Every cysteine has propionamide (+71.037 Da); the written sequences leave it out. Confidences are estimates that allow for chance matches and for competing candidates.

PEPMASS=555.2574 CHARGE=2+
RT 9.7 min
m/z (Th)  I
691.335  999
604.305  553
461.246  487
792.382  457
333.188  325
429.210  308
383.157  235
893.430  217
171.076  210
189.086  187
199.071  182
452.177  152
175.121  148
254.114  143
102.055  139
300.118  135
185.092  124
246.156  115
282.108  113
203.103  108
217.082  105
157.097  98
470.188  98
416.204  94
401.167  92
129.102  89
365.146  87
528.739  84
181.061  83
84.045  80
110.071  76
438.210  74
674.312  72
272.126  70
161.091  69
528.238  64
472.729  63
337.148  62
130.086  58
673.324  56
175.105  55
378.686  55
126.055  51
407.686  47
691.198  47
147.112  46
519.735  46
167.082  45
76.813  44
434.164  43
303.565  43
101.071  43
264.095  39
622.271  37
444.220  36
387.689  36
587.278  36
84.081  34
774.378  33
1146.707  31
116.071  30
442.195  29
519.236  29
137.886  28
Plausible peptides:
- ESTTSE[Methyl]QSAR	90%
Elemental formula: C42H72N14O21
Monoisotopic mass: 1108.4996 Da
Precursor mass error: +0.5 ppm
Explained intensity: 64%
Cleavages seen: 8 of 9
Species: Bos taurus
Identified fragments:
691.335 y6
604.305 y5
461.246 y4
792.382 y7
333.188 y3
893.430 y8
189.086 a2
199.071 b2-H2O
175.121 y1
254.114 internal E[Methyl]Q-H2O
102.055 a1
300.118 b3-H2O
185.092 internal TT-H2O
246.156 y2
203.103 internal TT
217.082 b2
401.167 b4-H2O
84.045 imm E-H2O
438.210 y8-H2O++
674.312 y6-NH3
272.126 internal E[Methyl]Q
673.324 y6-H2O
101.071 imm Q
444.220 y4-NH3
387.689 y7-H2O++
587.278 y5-NH3
774.378 y7-H2O

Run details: The biological source of the sample is Bos taurus. Recorded for this sample: strain: German Holstein; material: kidney cortex and medulla; medium: total mixed ration, 15% crude protein. The peptides result from digestion with trypsin. Spectra were acquired on Q Exactive HF.